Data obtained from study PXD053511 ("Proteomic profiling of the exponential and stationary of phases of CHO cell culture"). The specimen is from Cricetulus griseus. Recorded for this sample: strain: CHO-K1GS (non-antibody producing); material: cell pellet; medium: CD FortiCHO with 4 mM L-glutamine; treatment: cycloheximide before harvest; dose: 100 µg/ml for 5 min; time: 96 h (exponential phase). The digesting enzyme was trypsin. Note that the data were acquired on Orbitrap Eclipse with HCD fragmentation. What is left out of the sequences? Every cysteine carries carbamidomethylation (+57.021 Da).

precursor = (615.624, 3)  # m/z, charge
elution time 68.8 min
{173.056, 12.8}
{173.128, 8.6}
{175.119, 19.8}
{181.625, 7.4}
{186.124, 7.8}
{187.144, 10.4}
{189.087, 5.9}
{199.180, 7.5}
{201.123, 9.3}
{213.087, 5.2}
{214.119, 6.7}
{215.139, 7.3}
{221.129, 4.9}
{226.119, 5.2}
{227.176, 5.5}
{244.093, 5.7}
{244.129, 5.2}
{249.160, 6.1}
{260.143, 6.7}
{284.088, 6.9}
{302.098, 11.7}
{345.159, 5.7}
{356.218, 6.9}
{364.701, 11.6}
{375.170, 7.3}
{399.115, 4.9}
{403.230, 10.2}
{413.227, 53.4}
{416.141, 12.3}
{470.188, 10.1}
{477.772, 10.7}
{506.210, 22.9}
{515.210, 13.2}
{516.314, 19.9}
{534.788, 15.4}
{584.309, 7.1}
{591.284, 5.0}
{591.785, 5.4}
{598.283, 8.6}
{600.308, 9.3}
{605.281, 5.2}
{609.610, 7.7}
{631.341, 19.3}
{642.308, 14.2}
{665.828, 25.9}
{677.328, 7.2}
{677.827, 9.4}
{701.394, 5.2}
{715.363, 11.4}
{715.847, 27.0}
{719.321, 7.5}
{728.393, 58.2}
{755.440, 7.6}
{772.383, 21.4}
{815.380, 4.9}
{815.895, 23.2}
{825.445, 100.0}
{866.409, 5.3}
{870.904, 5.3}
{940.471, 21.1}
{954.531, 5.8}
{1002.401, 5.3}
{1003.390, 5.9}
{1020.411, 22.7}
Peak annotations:
mz,ion
173.06,b2
175.12,y1
186.12,int NV-CO
199.18,int LL-CO
213.09,int DP
214.12,int NV
227.18,int LL
244.09,int EN
244.13,int KD
260.14,int MK
284.09,b3-H2O
302.10,b3
345.16,int NVM
364.70,y6²⁺
375.17,int MKD
399.12,b4-NH3
403.23,y3
413.23,y7²⁺
416.14,b4
506.21,int MMKD
515.21,b5
516.31,y4
534.79,y9²⁺
600.31,y10²⁺
631.34,y5
665.83,y11²⁺
715.36,y12²⁺
728.39,y6
772.38,y13²⁺
825.45,y7
940.47,y8
1002.40,b9-H2O
1003.39,b9-NH3
1020.41,b9
Peptide call: DGENVMMKDPPDLLDR
Match confidence: very strong
Modifications: none; Elemental formula: C76H125N21O28S2; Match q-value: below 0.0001; Protein match: Spermatid perinuclear RNA-binding protein (Strbp, G3HLH5); Protein's organism: Cricetulus griseus; Neutral mass: 1843.850 Da